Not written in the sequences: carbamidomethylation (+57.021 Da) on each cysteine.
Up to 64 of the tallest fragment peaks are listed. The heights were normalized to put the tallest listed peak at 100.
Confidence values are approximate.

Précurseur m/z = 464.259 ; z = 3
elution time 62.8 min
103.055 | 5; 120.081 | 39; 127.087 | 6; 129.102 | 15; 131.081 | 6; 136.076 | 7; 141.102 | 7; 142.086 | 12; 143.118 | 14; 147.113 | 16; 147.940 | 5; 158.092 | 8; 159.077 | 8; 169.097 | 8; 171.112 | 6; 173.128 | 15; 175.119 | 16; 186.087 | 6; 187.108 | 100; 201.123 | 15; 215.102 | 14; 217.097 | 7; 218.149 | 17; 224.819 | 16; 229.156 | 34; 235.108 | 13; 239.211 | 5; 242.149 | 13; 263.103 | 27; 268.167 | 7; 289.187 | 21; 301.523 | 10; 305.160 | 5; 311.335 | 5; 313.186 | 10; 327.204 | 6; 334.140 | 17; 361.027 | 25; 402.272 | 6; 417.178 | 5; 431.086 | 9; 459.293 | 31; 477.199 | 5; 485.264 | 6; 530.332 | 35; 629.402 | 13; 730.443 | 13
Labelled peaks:
120.081,imm. F
129.102,y1-H2O
143.118,int VA-CO
147.113,y1
171.112,int VA
187.108,a2
201.123,y2-NH3
215.102,b2
218.149,y2
235.108,int FD-CO
242.149,int AGI
263.103,int FD
289.187,y3
313.186,int AGIA
334.140,int FDA
402.272,y4
459.293,y5
477.199,b4
530.332,y6
629.402,y7
730.443,y8
Match: DVFDALTVAGIAAK (confidence 0.99)
Modified residues: none
Elemental formula: C63H103N15O20
Explained intensity: 64%
Bond coverage: 10 of 13

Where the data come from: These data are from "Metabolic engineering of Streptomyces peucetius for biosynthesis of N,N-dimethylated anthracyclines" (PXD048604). Sample from Streptomyces peucetius subsp. caesius. The protease here was trypsin. The spectra come from Q Exactive HF, and fragmentation was by HCD.